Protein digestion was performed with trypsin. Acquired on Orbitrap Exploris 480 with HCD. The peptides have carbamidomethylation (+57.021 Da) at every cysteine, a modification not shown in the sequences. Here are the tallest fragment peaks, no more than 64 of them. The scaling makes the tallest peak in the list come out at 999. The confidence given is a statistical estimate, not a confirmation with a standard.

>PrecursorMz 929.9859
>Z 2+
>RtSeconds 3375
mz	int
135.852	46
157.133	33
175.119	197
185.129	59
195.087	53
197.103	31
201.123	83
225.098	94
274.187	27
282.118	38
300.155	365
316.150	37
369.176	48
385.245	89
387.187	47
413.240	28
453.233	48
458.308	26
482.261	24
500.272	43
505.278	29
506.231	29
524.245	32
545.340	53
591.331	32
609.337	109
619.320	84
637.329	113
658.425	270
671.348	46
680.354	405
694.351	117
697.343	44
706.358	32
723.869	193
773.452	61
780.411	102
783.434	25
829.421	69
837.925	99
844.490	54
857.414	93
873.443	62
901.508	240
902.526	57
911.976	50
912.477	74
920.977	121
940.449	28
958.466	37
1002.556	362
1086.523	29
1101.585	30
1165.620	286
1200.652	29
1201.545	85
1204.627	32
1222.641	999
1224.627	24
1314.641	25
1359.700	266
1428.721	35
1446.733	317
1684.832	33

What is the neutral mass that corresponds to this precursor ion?
Evaluating 2 × (m/z − 1.00728) gives 1857.957 Da.

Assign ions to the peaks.
a2 (157.133) | y1 (175.119) | b2 (185.129) | internal HG (195.087) | internal SH-CO (197.103) | internal IS (201.123) | internal SH (225.098) | y2 (274.187) | internal SHG (282.118) | b3 (300.155) | internal DIS (316.150) | a4 (385.245) | internal ADIS (387.187) | b4 (413.240) | y4 (458.308) | b5-H2O (482.261) | b5 (500.272) | y5 (545.340) | a6 (609.337) | b6-H2O (619.320) | b6 (637.329) | y6 (658.425) | y13-H2O^2 (671.348) | y13^2 (680.354) | b7 (694.351) | y14^2 (723.869) | y7 (773.452) | y15^2 (780.411) | a8 (829.421) | y16^2 (837.925) | y8 (844.490) | b8 (857.414) | y17^2 (873.443) | y9 (901.508) | prec-H2O^2 (920.977) | b9-H2O (940.449) | b9 (958.466) | y10 (1002.556) | b11 (1086.523) | y11 (1165.620) | b12 (1201.545) | y12-H2O (1204.627) | y12 (1222.641) | b13 (1314.641) | y13 (1359.700) | y14-H2O (1428.721) | y14 (1446.733)

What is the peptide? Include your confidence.
LADISHGYTGADLSALVR
Confidence: 99%

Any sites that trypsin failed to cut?
No site was missed.

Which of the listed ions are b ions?
b2, b3, b4, b5, b6, b7, b8, b9, b11, b12 and b13.